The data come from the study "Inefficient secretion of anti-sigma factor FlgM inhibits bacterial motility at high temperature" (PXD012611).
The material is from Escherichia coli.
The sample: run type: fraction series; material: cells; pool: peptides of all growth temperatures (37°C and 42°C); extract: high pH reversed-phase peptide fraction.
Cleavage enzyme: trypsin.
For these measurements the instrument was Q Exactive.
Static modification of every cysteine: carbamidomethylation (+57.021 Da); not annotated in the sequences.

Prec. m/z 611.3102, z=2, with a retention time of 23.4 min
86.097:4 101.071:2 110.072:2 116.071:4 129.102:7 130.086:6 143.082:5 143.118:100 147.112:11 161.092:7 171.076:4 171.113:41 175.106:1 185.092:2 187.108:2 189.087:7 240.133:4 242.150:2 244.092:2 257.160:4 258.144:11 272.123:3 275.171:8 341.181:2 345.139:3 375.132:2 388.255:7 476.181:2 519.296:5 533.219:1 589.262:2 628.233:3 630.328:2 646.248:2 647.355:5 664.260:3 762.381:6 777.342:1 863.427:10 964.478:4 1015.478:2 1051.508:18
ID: AVSTTDQMLQK
Assignment confidence: confident, 99%
Molecular formula: C50H88N14O19S; Error: -1.0 ppm; Explained intensity: 90%; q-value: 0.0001; Organism: Escherichia coli; Observed mass: 1220.606 Da; Residues the ladder does not order: A1-V2
Fragment assignments: 86.097 [immonium L/I], 101.071 [immonium Q], 129.102 [y1-H2O+], 130.086 [y1-NH3+], 143.118 [a2+], 147.112 [y1+], 161.092 [int ST-CO], 171.076 [int ST-H2O], 171.113 [b2+], 187.108 [int VS], 189.087 [int ST], 240.133 [b3-H2O+], 242.150 [int LQ], 244.092 [int DQ], 257.160 [y2-H2O+], 258.144 [b3+], 275.171 [y2+], 341.181 [b4-H2O+], 345.139 [int TDQ], 375.132 [int DQM], 388.255 [y3+], 476.181 [int TDQM], 519.296 [y4+], 630.328 [y5-NH3+], 647.355 [y5+], 762.381 [y6+], 863.427 [y7+], 964.478 [y8+], 1051.508 [y9+]